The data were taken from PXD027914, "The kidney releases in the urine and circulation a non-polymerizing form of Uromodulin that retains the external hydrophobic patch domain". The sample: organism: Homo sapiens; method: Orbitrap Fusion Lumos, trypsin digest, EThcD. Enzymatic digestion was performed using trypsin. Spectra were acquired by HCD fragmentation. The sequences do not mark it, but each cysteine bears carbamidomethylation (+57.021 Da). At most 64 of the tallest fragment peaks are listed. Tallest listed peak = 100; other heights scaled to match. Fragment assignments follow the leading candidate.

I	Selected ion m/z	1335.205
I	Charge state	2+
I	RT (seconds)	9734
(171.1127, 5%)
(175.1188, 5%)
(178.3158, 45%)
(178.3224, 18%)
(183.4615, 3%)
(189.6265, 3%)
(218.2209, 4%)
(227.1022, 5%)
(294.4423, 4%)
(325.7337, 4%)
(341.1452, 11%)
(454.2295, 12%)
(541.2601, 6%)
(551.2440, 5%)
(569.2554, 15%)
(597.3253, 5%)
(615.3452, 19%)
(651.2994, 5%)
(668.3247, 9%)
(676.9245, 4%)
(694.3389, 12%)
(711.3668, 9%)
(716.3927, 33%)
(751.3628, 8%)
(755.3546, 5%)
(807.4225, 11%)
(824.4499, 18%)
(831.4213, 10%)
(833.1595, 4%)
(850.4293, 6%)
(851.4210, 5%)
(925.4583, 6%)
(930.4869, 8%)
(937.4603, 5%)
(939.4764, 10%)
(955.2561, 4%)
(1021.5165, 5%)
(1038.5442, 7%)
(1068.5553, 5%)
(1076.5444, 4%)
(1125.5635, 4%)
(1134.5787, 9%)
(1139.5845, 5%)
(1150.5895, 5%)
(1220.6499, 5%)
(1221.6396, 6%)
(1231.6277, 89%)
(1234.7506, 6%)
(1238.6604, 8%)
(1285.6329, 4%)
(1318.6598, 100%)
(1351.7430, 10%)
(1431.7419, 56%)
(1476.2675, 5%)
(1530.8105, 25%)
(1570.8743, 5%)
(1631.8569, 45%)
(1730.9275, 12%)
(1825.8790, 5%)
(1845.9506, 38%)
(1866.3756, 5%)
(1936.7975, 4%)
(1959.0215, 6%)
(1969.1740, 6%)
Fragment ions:
b2: 171.1127
y1: 175.1188
internal PE: 227.1022
internal PEN: 341.1452
internal PENI: 454.2295
internal PENID: 569.2554
b6: 597.3253
y5: 615.3452
internal PENIDV: 668.3247
b7-NH3: 694.3389
b7: 711.3668
y6: 716.3927
b8-NH3: 807.4225
b8: 824.4499
y7: 831.4213
y8: 930.4869
b9: 939.4764
b10-NH3: 1021.5165
b10: 1038.5442
y10: 1134.5787
b11: 1139.5845
b12-H2O: 1220.6499
b12-NH3: 1221.6396
y11: 1231.6277
b12: 1238.6604
y12: 1318.6598
b13: 1351.7430
y13: 1431.7419
y14: 1530.8105
y15: 1631.8569
y16: 1730.9275
y17: 1845.9506
y18: 1959.0215
Possible sequences: {"IGLSPENIDVTVISPGFVDTPLTER": "99%"}
PTMs: none
Monoisotopic mass: 2668.3960 Da
Neutral mass: 2668.395 Da
Stretches of unproven order: I1-G2, L3-E6, G16-F17, P21-E24